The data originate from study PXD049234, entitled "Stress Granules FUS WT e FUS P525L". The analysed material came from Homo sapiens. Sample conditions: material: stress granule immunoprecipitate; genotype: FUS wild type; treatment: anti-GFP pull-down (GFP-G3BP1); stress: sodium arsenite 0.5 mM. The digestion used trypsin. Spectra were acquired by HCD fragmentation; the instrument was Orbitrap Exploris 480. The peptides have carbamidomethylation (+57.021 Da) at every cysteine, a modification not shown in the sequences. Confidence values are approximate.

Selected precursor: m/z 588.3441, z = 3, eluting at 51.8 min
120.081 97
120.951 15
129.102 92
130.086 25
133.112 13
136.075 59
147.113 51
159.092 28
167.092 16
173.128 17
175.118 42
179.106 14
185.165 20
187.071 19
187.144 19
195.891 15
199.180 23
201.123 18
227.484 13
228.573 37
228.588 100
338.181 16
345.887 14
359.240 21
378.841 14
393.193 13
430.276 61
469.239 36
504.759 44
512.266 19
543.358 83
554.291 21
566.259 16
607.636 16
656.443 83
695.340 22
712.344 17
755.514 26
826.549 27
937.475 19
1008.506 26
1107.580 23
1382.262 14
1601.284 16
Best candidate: KAAHSAELEAVLLALAR [99%]
PTMs: none
Chemical formula: C78H135N23O23
Calculated monoisotopic mass: 1762.0101 Da
Precursor error: +0.2 ppm
Explained intensity: 39%
Bonds covered: 8 of 16
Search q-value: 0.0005
Protein match: Pericentrin (PCNT, O95613)
Protein positions: 1884-1900
Residues the ladder does not order: K1-E7, L8-E9, L15-A16
Fragment annotation: y1+ 175.12; y3+ 359.24; y4+ 430.28; y5+ 543.36; y6+ 656.44; y7+ 755.51; y8+ 826.55; b7+ 695.34; b9+ 937.48; b9++ 469.24; b10+ 1008.51; b10++ 504.76; b11+ 1107.58; b11++ 554.29